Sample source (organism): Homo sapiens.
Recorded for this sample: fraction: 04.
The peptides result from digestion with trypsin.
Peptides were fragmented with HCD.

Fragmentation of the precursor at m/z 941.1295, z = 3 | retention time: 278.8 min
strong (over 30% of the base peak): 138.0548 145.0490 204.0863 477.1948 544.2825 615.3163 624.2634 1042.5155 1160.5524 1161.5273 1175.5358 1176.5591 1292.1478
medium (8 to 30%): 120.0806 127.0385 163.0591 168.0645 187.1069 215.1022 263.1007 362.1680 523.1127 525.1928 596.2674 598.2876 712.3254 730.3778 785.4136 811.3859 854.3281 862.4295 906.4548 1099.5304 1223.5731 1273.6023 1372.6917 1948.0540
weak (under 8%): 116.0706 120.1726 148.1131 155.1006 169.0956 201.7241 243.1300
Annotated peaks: y_5+ = 544.2825; y_6+ +A = 615.3163; y_8+ +GL = 785.4136; y_11+ +SC[Carbamidomethyl]Q = 1160.5524; y_12+ +I = 1273.6023; y_13+ +V = 1372.6917; y_20++ = 1042.5155; b_2+ +DV = 215.1022; b_3+ +F = 362.1680; b_4+ +D = 477.1948; b_5+ +F = 624.2634; y_6-NH3+ = 598.2876; a_2+ = 187.1069; a_5+ = 596.2674; int(AP) = 169.0956; int(FD) = 263.1007; imm. F = 120.0806
Proposed sequence: DVFDFIPGSDQLNVISC[Carbamidomethyl]QGLAPSQGR at M+1 (prob. 90%)
Modifications: carbamidomethylation on C17
Formula: C122H190N34O41S
Calculated monoisotopic mass: 2819.3548 Da
Bond coverage: 11 of 25
Protein: Collagen alpha-1(VI) chain (COL6A1, P12109)
Location: 758-783